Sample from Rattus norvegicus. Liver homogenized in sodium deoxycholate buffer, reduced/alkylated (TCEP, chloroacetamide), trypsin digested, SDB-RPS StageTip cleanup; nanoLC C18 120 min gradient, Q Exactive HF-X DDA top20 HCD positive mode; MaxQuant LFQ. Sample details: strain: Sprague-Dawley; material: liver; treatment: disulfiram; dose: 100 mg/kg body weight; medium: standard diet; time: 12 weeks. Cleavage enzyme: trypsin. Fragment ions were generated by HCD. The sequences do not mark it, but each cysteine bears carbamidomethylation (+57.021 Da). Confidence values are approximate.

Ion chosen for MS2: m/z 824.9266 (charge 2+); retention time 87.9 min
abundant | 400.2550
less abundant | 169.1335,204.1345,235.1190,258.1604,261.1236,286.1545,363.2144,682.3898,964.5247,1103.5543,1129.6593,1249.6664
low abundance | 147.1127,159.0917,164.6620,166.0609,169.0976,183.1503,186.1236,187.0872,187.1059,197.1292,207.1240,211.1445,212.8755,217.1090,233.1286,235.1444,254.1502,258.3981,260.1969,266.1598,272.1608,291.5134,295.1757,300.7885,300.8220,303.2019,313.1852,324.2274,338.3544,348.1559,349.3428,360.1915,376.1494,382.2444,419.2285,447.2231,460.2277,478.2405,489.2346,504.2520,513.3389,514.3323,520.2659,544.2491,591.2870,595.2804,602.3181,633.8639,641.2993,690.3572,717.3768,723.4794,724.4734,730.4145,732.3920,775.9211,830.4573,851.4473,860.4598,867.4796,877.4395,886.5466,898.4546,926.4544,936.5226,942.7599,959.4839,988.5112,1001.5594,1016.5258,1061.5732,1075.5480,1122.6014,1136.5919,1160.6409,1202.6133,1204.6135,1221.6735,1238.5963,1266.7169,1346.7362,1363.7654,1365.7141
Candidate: VSPYVSGEIQEAEIK
Certainty: 90%
PTMs: none; Molecular formula: C73H117N17O26; Mass error: +1.9 ppm; Backbone bonds with an ion: 8 of 14; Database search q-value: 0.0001
Assigned peaks: 1103.5543 y10, 147.1127 y1, 1202.6133 y11, 447.2231 b4, 1016.5258 y9, 187.1059 b2, 419.2285 a4, 830.4573 y7, 169.0976 b2-H2O, 260.1969 y2, 717.3768 y6
Probable co-eluting peptide: VWPHKDYPLIPVGK (2+), giving 204.1345 y2, 286.1545 b2, 303.2019 y3, 400.2550 y4, 513.3389 y5, 520.2659 b4, 723.4794 y7, 926.4544 b7, 1001.5594 y9, 1129.6593 y10, 1136.5919 b9, 1249.6664 b10, 1266.7169 y11, 1363.7654 y12